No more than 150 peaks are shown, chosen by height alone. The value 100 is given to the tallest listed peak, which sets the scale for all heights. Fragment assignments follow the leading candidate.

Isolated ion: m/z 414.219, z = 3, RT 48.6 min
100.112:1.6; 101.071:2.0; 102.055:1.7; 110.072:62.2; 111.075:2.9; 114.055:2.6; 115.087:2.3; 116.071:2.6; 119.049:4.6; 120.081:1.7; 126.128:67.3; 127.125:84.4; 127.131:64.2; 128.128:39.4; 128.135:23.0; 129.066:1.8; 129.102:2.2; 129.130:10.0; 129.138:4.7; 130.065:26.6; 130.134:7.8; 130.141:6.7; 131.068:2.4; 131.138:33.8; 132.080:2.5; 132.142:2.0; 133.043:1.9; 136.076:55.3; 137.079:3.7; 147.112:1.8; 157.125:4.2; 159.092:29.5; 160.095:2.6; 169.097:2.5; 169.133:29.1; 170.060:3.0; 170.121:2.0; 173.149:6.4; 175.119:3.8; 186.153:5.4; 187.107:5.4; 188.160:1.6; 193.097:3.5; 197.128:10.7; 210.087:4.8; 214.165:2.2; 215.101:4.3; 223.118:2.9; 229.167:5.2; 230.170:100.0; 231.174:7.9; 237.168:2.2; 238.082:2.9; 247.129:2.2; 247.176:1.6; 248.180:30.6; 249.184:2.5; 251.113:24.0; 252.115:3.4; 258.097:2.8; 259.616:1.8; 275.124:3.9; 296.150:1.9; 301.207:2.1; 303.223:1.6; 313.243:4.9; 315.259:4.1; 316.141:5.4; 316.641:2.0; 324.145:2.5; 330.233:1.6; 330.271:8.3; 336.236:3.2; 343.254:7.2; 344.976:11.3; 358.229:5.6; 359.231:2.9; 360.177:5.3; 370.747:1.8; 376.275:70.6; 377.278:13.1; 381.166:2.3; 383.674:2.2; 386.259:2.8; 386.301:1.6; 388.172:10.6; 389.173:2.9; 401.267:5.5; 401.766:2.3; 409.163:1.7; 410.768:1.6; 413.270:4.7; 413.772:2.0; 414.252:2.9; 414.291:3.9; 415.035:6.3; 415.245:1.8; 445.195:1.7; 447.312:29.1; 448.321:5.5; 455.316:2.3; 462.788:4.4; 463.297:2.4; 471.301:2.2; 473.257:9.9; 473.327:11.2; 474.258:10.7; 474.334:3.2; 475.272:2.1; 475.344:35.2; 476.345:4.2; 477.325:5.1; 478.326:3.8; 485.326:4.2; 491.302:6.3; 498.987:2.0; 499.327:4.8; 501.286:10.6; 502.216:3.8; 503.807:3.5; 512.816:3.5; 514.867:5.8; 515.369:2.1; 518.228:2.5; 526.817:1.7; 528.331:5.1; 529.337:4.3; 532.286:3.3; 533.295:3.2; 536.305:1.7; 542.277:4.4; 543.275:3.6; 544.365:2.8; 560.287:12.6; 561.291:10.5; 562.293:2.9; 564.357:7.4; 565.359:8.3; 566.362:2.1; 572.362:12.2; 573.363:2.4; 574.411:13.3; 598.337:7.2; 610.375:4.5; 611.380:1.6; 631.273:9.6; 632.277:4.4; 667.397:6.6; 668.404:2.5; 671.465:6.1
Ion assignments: 376.275 [y1] | 447.312 [y2] | 610.375 [y3] | 667.397 [y4] | 114.055 [b1] | 251.113 [b2] | 388.172 [b3] | 631.273 [b5] | 316.141 [b5^2+] | 223.118 [a2] | 360.177 [a3] | 381.166 [int HWG] | 518.228 [int HHWG] | 110.072 [imm. H] | 136.076 [imm. Y] | 159.092 [imm. W] | 230.170 [tag ion] | 126.128 [reporter ion] | 127.125 [reporter ion] | 127.131 [reporter ion] | 128.128 [reporter ion] | 128.135 [reporter ion] | 129.130 [reporter ion] | 129.138 [reporter ion] | 130.134 [reporter ion] | 130.141 [reporter ion] | 131.138 [reporter ion] | 111.075 [imm. H iso1] | 132.142 [reporter ion iso1] | 137.079 [imm. Y iso1] | 160.095 [imm. W iso1] | 231.174 [tag ion iso1] | 252.115 [b2 iso1] | 316.641 [b5^2+ iso1] | 377.278 [y1 iso1] | 389.173 [b3 iso1] | 611.380 [y3 iso1] | 632.277 [b5 iso1] | 668.404 [y4 iso1]
Best candidate: [+42.0106]-AHHWGYAK[+229.1629] (prob. 0.99)
Molecular formula: C56[13C]4H82N15[15N]O13 | Theoretical neutral mass: 1239.6352 Da | Matched intensity: 59% | From protein: Carbonic anhydrase (CA2, A0A8I3P092) | Residues the ladder does not order: none

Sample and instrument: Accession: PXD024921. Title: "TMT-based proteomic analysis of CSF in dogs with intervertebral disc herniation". Sample organism: Canis lupus familiaris. Digestion of the proteins employed trypsin. Tandem mass spectra were obtained on Q Exactive Plus.